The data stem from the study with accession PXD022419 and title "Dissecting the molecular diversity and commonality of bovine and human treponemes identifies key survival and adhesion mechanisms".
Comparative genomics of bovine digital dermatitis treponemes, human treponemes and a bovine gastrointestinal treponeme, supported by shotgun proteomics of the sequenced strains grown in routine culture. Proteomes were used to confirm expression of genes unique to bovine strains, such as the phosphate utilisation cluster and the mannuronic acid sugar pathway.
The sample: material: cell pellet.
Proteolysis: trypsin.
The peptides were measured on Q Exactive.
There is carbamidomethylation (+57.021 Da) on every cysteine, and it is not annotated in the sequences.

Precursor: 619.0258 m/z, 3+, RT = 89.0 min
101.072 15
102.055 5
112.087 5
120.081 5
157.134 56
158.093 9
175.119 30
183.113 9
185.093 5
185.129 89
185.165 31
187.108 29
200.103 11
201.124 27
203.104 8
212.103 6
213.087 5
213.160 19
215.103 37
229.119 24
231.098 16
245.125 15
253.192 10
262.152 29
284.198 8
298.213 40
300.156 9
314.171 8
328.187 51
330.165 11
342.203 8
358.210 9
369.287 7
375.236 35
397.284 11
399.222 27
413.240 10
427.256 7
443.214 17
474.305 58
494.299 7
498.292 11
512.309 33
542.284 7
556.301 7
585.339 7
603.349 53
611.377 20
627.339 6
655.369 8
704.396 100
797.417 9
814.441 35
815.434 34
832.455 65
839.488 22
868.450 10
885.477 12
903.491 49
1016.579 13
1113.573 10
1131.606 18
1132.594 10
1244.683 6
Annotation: 175.119 -> y1 +R | 262.152 -> y2 +S | 375.236 -> y3 +L | 474.305 -> y4 +V | 603.349 -> y5 +E | 704.396 -> y6 +T | 832.455 -> y7 +Q | 903.491 -> y8 +A | 1016.579 -> y9 +L | 1131.606 -> y10 +D | 1244.683 -> y11 +L | 185.129 -> b2 +LA | 298.213 -> b3 +L | 397.284 -> b4 +V | 512.309 -> b5 +D | 611.377 -> b6 +V | 839.488 -> b8 +LD | 158.093 -> y1-NH3 | 245.125 -> y2-NH3 | 358.210 -> y3-NH3 | 585.339 -> y5-H2O | 814.441 -> y7-H2O | 815.434 -> y7-NH3 | 885.477 -> y8-H2O | 494.299 -> b5-H2O | 157.134 -> a2 | 369.287 -> a4 | 183.113 -> LS-H2O internal | 185.165 -> LV-CO internal | 187.108 -> VD-CO internal | 200.103 -> AQ internal | 201.124 -> LS internal | 203.104 -> TE-CO internal | 213.087 -> TE-H2O internal | 213.160 -> LV internal | 215.103 -> VD internal | 229.119 -> LD internal | 231.098 -> TE internal | 284.198 -> ALV internal | 300.156 -> DLA internal | 314.171 -> VDV internal | 328.187 -> LVD internal | 330.165 -> TEV internal | 342.203 -> LDL internal | 399.222 -> ALVD internal | 413.240 -> LDLA internal | 427.256 -> LVDV internal | 443.214 -> DVLD internal | 101.072 -> imm(Q) | 102.055 -> imm(E) | 112.087 -> imm(R-NH3)
Potential peptides:
- LALVDVLDLAQTEVLSR	confident, 99%
Formula: C82H143N21O27
Monoisotopic mass: 1854.0462 Da
Mass error: +5.0 ppm
Intensity explained: 92%
Bonds covered: 15 of 16
Observed mass: 1854.056 Da
Order taken from the database: L1-A2